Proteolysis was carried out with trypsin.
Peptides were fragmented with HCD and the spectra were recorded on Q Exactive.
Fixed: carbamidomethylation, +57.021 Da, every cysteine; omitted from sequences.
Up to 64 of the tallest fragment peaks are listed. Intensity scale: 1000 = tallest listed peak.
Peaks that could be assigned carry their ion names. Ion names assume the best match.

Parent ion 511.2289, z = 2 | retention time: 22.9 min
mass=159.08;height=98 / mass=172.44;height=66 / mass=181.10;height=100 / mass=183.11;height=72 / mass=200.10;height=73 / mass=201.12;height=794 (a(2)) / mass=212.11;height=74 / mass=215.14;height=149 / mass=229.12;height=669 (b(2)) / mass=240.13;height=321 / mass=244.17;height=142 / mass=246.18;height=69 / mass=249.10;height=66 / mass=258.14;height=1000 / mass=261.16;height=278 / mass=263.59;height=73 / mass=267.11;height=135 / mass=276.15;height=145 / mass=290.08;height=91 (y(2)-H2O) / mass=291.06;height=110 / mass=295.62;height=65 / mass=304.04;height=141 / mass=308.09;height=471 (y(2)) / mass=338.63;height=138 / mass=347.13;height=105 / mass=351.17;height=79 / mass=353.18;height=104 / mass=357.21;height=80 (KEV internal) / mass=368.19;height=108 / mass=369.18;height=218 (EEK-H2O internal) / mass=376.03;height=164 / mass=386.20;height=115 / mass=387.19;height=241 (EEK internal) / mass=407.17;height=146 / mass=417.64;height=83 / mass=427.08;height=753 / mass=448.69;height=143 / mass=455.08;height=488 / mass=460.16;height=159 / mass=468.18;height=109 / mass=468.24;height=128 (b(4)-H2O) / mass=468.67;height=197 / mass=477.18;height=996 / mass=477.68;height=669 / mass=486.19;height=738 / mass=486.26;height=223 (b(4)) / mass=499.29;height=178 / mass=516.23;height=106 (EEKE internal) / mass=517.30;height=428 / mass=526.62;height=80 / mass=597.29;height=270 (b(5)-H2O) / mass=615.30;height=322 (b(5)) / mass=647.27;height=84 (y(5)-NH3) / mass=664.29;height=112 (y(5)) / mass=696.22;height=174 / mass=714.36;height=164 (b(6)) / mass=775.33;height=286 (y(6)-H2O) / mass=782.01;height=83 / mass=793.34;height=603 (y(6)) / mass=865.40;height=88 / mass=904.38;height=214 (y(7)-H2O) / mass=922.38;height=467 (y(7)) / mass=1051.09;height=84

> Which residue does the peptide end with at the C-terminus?
That is glutamate (E).

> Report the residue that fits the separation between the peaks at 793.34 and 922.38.
A difference of 129.04 is observed; it matches glutamate (E), residue mass 129.04.

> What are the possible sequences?
VEEKEVCE
Chance of being right: 0.99
Competing matches: none

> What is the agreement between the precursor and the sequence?
The mass error is -0.1 ppm, as the calculated m/z is 511.2290.

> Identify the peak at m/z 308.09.
What appears at m/z 308.09 is y(2), namely the last 2 residues (CE), charge 1+.

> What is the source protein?
Uncharacterized lipoprotein aq_615 (aq_615, O66867), residues 125 to 132.

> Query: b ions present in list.
b2, b4, b5 and b6.